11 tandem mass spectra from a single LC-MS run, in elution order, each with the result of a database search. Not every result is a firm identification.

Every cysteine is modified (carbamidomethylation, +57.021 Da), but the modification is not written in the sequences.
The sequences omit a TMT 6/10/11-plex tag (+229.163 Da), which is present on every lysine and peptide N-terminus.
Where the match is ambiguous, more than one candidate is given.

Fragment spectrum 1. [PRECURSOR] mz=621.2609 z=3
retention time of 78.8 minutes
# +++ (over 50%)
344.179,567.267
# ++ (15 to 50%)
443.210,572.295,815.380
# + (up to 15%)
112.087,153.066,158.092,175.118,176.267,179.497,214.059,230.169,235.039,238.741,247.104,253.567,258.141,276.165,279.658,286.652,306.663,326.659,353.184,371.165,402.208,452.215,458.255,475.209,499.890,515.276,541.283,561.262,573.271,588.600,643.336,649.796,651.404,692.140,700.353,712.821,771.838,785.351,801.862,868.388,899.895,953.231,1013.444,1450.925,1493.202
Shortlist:
#1 GGGGGGAGDM(ox)DERGS(ph)TR | high, 95%
#2 GGGGGGAGDM(ox)DERGST(ph)R | very low, 5%
Fragment annotation under the best match:
y1 175.118
y2 276.165
b4 458.255
b5 515.276
b6 572.295
b7 643.336
b8 700.353
b9 815.380
y1-NH3 158.092
y4-H3PO4 402.208
y5-H3PO4(2+) 279.658
y6-H3PO4(2+) 344.179
y8-H3PO4(2+) 475.209
b11-CH4SO 1013.444
p-H3PO4(3+) 588.600
imm(R-NH3) 112.087
tag ion 230.169

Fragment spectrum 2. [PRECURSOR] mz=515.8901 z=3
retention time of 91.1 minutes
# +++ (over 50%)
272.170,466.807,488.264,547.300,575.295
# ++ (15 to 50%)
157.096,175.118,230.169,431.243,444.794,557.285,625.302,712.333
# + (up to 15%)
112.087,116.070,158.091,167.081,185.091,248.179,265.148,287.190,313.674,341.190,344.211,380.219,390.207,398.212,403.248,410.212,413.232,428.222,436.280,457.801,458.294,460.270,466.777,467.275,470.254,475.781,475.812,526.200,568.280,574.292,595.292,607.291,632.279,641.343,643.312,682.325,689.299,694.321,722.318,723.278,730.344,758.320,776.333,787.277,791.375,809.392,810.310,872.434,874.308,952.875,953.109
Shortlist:
#1 GGSGSPSGGM(ox)SS(ph)PR | high, 90%
#2 GGSGSPSGGM(ox)S(ph)SPR | very low, 5%
Fragment annotation under the best match:
y1 175.118
y2 272.170
y4 526.200
y7 787.277
y8 874.308
b1 287.190
b2 344.211
b3 431.243
b4 488.264
b5 575.295
y1-NH3 158.091
y3-H3PO4 341.190
y4-H3PO4 428.222
y6-H3PO4 632.279
y7-H3PO4 689.299
y7-CH4SO 723.278
y8-H3PO4 776.333
y8-CH4SO 810.310
b3-H2O 413.232
b4-H2O 470.254
b5-H2O 557.285
a3 403.248
a4 460.270
a5 547.300
int. SP-CO 157.096
int. SP-H2O 167.081
int. SP 185.091
imm(R-NH3) 112.087
tag ion 230.169

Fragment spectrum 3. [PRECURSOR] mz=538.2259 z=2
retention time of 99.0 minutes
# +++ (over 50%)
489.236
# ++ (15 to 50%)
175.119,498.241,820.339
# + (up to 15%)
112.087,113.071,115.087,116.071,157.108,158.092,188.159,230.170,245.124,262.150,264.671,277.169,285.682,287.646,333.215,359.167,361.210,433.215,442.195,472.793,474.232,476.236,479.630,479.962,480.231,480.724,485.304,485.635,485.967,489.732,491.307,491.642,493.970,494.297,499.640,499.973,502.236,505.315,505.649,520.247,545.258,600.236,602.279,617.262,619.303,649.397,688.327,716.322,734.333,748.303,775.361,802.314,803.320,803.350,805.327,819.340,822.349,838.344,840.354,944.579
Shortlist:
#1 MDS(ph)GNSR | high, 95%
Fragment annotation:
y1 175.119
y2 262.150
y4 433.215
b1 361.210
b2 476.236
y1-H2O 157.108
y1-NH3 158.092
y2-NH3 245.124
y3-NH3 359.167
y5-H3PO4 502.236
y6-H3PO4 617.262
b3-H3PO4 545.258
b4-H3PO4 602.279
b5-H3PO4 716.322
b6-H3PO4 803.350
a1 333.215
p-H3PO4(2+) 489.236
imm(R-NH3) 112.087
tag ion 230.170

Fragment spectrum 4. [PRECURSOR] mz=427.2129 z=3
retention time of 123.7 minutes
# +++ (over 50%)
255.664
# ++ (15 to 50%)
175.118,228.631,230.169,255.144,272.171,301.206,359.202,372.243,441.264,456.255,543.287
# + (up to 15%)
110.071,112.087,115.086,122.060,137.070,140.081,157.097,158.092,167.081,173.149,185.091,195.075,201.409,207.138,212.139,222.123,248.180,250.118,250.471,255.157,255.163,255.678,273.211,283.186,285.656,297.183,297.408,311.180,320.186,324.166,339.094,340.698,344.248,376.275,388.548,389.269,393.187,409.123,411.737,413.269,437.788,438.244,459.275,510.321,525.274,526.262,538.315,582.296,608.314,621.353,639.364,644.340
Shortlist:
#1 AAS(ph)PTSPSPR | high, 85%
#2 AASPT(ph)SPSPR | very low, 10%
Fragment annotation under the best match:
y1 175.118
y2 272.171
y3 359.202
y4 456.255
y4(2+) 228.631
y5 543.287
y6 644.340
b1 301.206
b2 372.243
y1-NH3 158.092
y2-NH3 255.144
y4-H2O 438.244
y5-H2O 525.274
y5-NH3 526.262
b3-H3PO4 441.264
b4-H3PO4 538.315
b5-H3PO4 639.364
a1 273.211
a2 344.248
int. SP-CO 157.097
int. SP-H2O 167.081
int. SP 185.091
imm(R-NH3) 112.087
tag ion 230.169

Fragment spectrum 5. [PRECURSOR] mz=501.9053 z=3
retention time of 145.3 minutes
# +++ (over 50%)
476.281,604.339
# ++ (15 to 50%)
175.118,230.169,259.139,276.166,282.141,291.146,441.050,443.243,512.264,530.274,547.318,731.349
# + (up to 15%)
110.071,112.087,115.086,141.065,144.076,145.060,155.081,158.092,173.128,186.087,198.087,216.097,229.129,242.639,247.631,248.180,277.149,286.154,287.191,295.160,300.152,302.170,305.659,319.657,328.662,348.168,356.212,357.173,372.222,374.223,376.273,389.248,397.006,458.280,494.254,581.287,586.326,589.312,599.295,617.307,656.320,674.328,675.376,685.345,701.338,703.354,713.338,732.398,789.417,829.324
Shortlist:
#1 GSS(ph)SSGGAGASLTR | low, 60%
#2 GSSS(ph)SGGAGASLTR | very low, 20%
#3 GSSSS(ph)GGAGASLTR | very low, 15%
Fragment annotation under the best match:
y1 175.118
y2 276.166
y3 389.248
y4 476.281
y5 547.318
y6 604.339
y7 675.376
y8 732.398
y9 789.417
b1 287.191
b2 374.223
b7 829.324
y1-NH3 158.092
y2-NH3 259.139
y3-NH3 372.222
y6-H2O 586.326
b2-H2O 356.212
b3-H3PO4 443.243
b4-H3PO4 530.274
b5-H3PO4 617.307
b6-H3PO4 674.328
b7-H3PO4 731.349
int. SG 145.060
int. GGA 186.087
int. GAS-H2O 198.087
int. GAS 216.097
int. SLT 302.170
imm(R-NH3) 112.087
tag ion 230.169

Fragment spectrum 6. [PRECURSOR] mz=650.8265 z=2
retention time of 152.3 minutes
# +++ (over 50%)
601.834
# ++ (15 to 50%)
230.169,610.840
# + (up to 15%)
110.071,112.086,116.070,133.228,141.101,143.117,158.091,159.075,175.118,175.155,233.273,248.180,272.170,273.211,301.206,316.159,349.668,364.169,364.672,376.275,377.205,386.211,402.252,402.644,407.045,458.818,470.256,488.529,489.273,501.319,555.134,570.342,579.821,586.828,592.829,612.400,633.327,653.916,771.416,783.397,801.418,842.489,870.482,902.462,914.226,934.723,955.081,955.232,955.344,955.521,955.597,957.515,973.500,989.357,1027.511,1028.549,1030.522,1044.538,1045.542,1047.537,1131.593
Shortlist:
#1 ATVS(ph)GSGVSAR | very high, 98%
Fragment annotation:
y1 175.118
y5 489.273
y7 633.327
b1 301.206
b2 402.252
b3 501.319
y1-NH3 158.091
y3-NH3 316.159
y9-H3PO4 801.418
y10-H3PO4 902.462
b4-H3PO4 570.342
b7-H3PO4 771.416
b8-H3PO4 870.482
b9-H3PO4 957.515
b10-H3PO4 1028.549
a1 273.211
p-H3PO4(2+) 601.834
int. SA 159.075
imm(R-NH3) 112.086
tag ion 230.169

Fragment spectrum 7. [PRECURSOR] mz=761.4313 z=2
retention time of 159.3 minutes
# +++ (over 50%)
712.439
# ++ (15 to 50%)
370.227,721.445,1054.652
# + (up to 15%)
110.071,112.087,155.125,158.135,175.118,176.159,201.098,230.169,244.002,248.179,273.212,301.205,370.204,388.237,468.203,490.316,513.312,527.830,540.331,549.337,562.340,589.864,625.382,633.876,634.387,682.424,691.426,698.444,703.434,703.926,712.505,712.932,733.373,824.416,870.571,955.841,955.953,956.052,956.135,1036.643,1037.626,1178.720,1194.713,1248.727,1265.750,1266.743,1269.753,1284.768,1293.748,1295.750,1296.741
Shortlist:
#1 AS(ph)PSKPAVAR | very high, 99%
Fragment annotation:
y1 175.118
y5 513.312
y6 870.571
y8 1054.652
y8(2+) 527.830
b1 301.205
b2 468.203
y8-H2O 1036.643
y8-NH3 1037.626
y9-H3PO4(2+) 562.340
b2-H3PO4 370.227
b7-H3PO4(2+) 540.331
b8-H3PO4 1178.720
b8-H3PO4(2+) 589.864
b9-H3PO4(2+) 625.382
a1 273.212
p-H3PO4(2+) 712.439
imm(R-NH3) 112.087
tag ion 230.169

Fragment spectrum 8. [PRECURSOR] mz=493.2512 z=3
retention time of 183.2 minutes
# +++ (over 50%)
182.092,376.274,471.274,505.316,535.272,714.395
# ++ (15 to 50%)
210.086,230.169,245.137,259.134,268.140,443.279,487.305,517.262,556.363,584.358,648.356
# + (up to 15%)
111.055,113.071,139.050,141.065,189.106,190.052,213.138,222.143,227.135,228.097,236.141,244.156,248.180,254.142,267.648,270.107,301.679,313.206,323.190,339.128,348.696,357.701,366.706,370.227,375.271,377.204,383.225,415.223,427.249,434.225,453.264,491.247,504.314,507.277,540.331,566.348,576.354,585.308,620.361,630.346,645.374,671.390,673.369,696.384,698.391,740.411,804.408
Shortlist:
#1 M(ox)GTLSS(ph)AEK | high, 95%
#2 M(ox)GTLS(ph)SAEK | very low, 5%
Fragment annotation under the best match:
y1 376.274
y2 505.316
y3 576.354
b1 377.204
b2 434.225
b3 535.272
b4 648.356
y2-H2O 487.305
y2-H2O(2+) 244.156
y4-H3PO4 645.374
y4-H3PO4(2+) 323.190
y5-H3PO4(2+) 366.706
b2-CH4SO 370.227
b3-CH4SO 471.274
b3-H2O 517.262
b4-CH4SO 584.358
b4-H2O 630.346
b5-CH4SO 671.390
b6-H3PO4 804.408
a3 507.277
a4 620.361
tag ion 230.169

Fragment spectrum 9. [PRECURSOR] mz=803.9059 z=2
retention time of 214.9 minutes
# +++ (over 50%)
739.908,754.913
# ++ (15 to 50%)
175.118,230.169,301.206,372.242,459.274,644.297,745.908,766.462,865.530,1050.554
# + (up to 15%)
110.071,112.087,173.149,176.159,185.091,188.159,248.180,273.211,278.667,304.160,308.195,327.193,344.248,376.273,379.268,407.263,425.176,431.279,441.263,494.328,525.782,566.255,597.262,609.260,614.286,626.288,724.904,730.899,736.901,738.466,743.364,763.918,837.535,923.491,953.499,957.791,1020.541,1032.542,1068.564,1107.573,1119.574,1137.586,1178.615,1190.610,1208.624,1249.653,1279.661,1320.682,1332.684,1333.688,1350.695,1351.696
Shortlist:
#1 AASPPLVPS(ph)SSER | low, 40%
#2 AASPPLVPSSS(ph)ER | very low, 35%
#3 AASPPLVPSS(ph)SER | very low, 20%
Fragment annotation under the best match:
y1 175.118
y2 304.160
b1 301.206
b2 372.242
b3 459.274
b6 766.462
b7 865.530
y6-H3PO4 644.297
y7-H3PO4 743.364
y9-H3PO4 953.499
y10-H3PO4 1050.554
y10-H3PO4(2+) 525.782
y10-NH3(2+) 566.255
y11-H3PO4 1137.586
y12-H3PO4 1208.624
b3-H2O 441.263
a1 273.211
a2 344.248
a3 431.279
a6 738.466
a7 837.535
p-H3PO4(2+) 754.913
int. SP 185.091
int. PPL 308.195
int. PPLV 407.263
imm(R-NH3) 112.087
tag ion 230.169

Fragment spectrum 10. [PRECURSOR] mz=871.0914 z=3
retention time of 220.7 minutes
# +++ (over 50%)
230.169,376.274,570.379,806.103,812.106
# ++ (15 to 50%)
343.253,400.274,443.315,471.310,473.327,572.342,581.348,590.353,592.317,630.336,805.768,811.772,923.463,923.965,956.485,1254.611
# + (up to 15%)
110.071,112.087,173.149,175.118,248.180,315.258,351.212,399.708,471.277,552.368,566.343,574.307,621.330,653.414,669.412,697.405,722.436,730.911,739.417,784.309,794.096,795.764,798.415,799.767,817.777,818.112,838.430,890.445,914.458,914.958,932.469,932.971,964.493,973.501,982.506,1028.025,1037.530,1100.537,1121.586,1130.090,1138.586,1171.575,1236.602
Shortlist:
#1 LGAPEGSDGSAT(ph)PPRAST(ph)PPK | high, 90%
#2 LGAPEGSDGSAT(ph)PPRAS(ph)TPPK | very low, 5%
Fragment annotation under the best match:
y1 376.274
y2 473.327
y3 570.379
y5 838.430
y9(2+) 630.336
b1 343.253
b2 400.274
b3 471.310
b5 697.405
b8 956.485
b10 1100.537
b11 1171.575
y3-H2O 552.368
y4-H3PO4 653.414
y9-H3PO4(2+) 581.348
y9-H2O(2+) 621.330
b12-H3PO4 1254.611
a1 315.258
a3 443.315
a5 669.412
int. PPR 351.212
imm(R-NH3) 112.087
tag ion 230.169

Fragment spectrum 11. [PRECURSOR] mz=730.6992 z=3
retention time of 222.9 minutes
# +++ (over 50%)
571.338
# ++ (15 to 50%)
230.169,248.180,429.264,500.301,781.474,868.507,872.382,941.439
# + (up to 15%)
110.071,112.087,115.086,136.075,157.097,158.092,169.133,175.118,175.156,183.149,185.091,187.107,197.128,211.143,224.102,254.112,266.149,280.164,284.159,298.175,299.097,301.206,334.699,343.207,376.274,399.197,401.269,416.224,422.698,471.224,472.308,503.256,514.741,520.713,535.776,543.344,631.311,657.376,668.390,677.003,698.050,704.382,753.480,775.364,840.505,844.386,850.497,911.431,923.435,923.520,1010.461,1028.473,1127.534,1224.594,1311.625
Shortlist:
#1 AGAAAPLSPVSPS(ph)GSGASPSGR | high, 95%
Fragment annotation:
y1 175.118
y4 416.224
y5 503.256
y7 631.311
y9 775.364
b1 301.206
b3 429.264
b4 500.301
b5 571.338
b6 668.390
b7 781.474
b8 868.507
y1-NH3 158.092
y4-NH3 399.197
y10-H3PO4 844.386
y10-H3PO4(2+) 422.698
y11-H3PO4 941.439
y11-H3PO4(2+) 471.224
y12-H3PO4 1028.473
y12-H3PO4(2+) 514.741
y13-H3PO4 1127.534
y14-H3PO4 1224.594
y15-H3PO4 1311.625
b8-H2O 850.497
a3 401.269
a4 472.308
a5 543.344
a7 753.480
a8 840.505
int. SP-CO 157.097
int. PV-CO 169.133
int. PL-CO 183.149
int. SP 185.091
int. VS 187.107
int. PV 197.128
int. PL 211.143
int. SPV-H2O 266.149
int. PLS-H2O 280.164
int. SPV 284.159
int. PLS 298.175
imm(R-NH3) 112.087
tag ion 230.169

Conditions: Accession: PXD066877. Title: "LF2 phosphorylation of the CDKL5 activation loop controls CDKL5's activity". The sample comes from Chlamydomonas reinhardtii. Experimental condition: method: TMT 6-plex, Q Exactive Plus. Enzyme: trypsin. Spectra were acquired by HCD fragmentation.